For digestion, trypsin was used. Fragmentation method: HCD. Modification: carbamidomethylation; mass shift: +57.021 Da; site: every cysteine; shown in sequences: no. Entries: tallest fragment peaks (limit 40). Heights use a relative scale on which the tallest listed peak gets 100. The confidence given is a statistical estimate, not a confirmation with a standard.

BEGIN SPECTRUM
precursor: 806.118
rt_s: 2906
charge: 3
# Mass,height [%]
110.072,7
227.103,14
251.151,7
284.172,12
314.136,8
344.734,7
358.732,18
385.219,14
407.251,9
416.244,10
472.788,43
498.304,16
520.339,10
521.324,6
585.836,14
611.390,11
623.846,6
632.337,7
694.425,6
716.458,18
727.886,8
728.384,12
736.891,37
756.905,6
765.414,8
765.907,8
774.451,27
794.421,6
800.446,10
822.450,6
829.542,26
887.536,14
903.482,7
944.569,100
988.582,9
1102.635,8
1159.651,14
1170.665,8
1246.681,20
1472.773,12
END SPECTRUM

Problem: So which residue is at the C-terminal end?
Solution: K = lysine.

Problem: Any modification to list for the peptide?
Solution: None.

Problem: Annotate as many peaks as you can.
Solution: 110.072 (immonium H), 227.103 (internal PE), 251.151 (b2), 284.172 (y2), 314.136 (internal PES), 358.732 (b6^2), 385.219 (y3), 407.251 (b3), 472.788 (b8^2), 498.304 (y4), 520.339 (b4), 585.836 (b10^2), 611.390 (y5), 623.846 (y11^2), 716.458 (b6), 727.886 (y13-18^2), 728.384 (y13-17^2), 736.891 (y13^2), 765.414 (b14^2), 774.451 (y6), 800.446 (p-17^3), 829.542 (b7), 887.536 (y7), 903.482 (b16^2), 944.569 (b8), 988.582 (y8), 1102.635 (y9), 1159.651 (y10), 1170.665 (b10), 1246.681 (y11), 1472.773 (y13)

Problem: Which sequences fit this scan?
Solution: IHRLPVIDPESGNTLYILTHK
Confidence: secure, 99%

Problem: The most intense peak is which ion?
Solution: It is b8 at m/z 944.569: the first 8 residues (IHRLPVID), charge 1+.

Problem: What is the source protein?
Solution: 5'-AMP-activated protein kinase subunit gamma-1 (PRKAG1, P54619), residues 150 to 170.

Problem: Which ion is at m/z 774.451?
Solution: Assignment for m/z 774.451: y6, i.e. the last 6 residues (YILTHK), charge 1+.